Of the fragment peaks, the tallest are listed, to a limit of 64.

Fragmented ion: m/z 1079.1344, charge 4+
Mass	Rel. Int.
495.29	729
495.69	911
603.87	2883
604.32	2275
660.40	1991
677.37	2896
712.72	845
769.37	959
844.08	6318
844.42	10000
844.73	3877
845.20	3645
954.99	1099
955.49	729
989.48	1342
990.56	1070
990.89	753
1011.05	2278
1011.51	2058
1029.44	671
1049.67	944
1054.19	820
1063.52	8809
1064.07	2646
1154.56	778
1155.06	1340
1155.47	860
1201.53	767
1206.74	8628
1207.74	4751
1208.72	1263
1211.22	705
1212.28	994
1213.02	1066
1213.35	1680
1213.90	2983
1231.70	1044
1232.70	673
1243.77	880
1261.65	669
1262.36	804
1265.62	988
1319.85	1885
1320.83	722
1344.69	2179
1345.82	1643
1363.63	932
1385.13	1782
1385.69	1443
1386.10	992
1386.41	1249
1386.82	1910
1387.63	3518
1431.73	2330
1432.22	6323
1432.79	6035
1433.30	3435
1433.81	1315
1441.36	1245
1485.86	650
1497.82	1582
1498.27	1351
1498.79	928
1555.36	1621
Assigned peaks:
mz,ion
677.37,y3 +PEK[TMTpro]
1206.74,y5 +PK[TMTpro]
603.87,y5++
1319.85,y6 +L
1432.79,y7 +I
1363.63,y16++
1485.86,y18++ +PF
990.89,y18+++
604.32,b3 +[TMTpro]-VAE
989.48,b7
495.29,b7++
1231.70,b9 +LE
1344.69,b10 +L
1011.05,b13++ +PFK[TMTpro]
1155.06,b16++ +GDD
1211.22,b17++ +I
1261.65,b18++ +T
1385.13,b20++ +M[Oxidation]V
1441.36,b21++ +L
1497.82,b22++ +I
1213.35,b25+++ +LPK[TMTpro]
1432.22,b21-H2O++
660.40,y3-NH3 or y6++
990.56,b7 isotope
1207.74,y5 isotope
1232.70,b9 isotope
1320.83,y6 isotope
1345.82,b10 isotope
Candidates:
1) [TMTpro]-VAEGTQVLELPFK[TMTpro]GDDITM[Oxidation]VLILPK[TMTpro]PEK[TMTpro] - secure, 99%
Modifications: a TMTpro tag on the N-terminus, a TMTpro tag on K13, oxidation on M19, a TMTpro tag on K25 and a TMTpro tag on K28; Calculated mass: 4312.5114 Da; Neutral mass: 4312.508 Da; Stretches of unproven order: V1-E3, G4-V7, L8-E9, P11-F12, G14-D16, M19-V20, P24-K25, P26-K28

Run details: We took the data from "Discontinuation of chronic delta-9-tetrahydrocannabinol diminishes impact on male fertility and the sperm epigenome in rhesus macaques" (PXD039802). Source species: Macaca mulatta. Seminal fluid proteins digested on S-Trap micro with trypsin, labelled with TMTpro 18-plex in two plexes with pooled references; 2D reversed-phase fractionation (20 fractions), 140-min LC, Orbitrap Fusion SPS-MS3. Experimental condition: run type: fraction series; material: seminal fluid; mixed conditions: pre-THC, moderate THC, heavy THC and post-discontinuation samples plus pooled reference. Protease for the digest: trypsin. Spectrometer: Orbitrap Fusion. Fragment masses are of low resolution, good to about 0.5 m/z.